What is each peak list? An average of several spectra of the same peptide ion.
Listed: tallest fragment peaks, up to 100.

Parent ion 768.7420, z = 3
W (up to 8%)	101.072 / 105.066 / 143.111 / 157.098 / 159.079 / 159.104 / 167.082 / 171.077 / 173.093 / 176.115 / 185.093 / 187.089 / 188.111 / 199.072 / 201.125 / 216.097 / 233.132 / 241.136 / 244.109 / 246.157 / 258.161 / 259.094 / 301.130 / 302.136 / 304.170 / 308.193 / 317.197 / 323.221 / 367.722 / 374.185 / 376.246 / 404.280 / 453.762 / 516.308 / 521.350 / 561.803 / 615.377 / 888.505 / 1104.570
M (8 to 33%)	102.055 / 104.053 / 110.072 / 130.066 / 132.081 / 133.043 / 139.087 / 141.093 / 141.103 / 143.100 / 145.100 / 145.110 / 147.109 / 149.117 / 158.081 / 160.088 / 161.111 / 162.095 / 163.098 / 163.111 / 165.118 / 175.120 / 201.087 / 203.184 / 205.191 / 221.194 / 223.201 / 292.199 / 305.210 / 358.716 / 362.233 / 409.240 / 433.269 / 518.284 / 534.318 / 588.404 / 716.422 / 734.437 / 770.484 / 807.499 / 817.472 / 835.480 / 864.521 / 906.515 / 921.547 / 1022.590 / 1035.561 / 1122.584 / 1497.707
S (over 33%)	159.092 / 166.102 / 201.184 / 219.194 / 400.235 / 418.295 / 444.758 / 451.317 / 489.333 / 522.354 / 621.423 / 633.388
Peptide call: (itraq8)-GATVTTAESC(cam)TGGWVAK(itraq8) (prob. 0.99)
Modified residues: an iTRAQ 8-plex tag on the N-terminus, carbamidomethylation on C10 and an iTRAQ 8-plex tag on K17
Intensity explained: 41%
Cleavages seen: 16 of 16
Taxon: Escherichia coli
Labelled peaks:
mz,ion
451.317,y1
522.354,y2
621.423,y3
807.499,y4
864.521,y5
921.547,y6
1022.590,y7
362.233,b1
433.269,b2
534.318,b3
633.388,b4
734.437,b5
835.480,b6
906.515,b7
1035.561,b8
1122.584,b9
1497.707,b13
516.308,b3-H2O
615.377,b4-H2O
716.422,b5-H2O
817.472,b6-H2O
888.505,b7-H2O
1104.570,b9-H2O
216.097,internal-TGG
301.130,internal-GGW
302.136,internal-TAE
102.055,imm E
133.043,imm C(cam)
159.092,imm W
305.210,cleaved tag

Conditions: Organism of origin: Escherichia coli. Peptides were fragmented with HCD.